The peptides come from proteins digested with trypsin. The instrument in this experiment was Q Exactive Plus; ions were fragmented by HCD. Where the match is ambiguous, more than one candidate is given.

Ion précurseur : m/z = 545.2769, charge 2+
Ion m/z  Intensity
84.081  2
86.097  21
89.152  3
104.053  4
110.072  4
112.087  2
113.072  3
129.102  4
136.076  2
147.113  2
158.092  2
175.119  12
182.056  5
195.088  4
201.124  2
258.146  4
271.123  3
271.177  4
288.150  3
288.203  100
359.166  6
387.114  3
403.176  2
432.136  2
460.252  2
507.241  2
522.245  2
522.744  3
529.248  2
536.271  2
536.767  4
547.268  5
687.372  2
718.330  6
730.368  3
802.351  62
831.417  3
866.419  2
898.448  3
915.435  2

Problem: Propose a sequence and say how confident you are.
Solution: MRDNIGDLR (95%)

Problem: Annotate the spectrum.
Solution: L/I immonium = 86.10, M immonium = 104.05, R-NH3 immonium = 112.09, y_1-NH3 = 158.09, y_1 = 175.12, b_2-NH3 = 271.12, y_2-NH3 = 271.18, b_2 = 288.15, y_2 = 288.20, b_3 = 403.18, y_4 = 460.25, prec-H2O++ = 536.27, prec-NH3++ = 536.77, y_6 = 687.37, b_7 = 802.35, b_8 = 915.44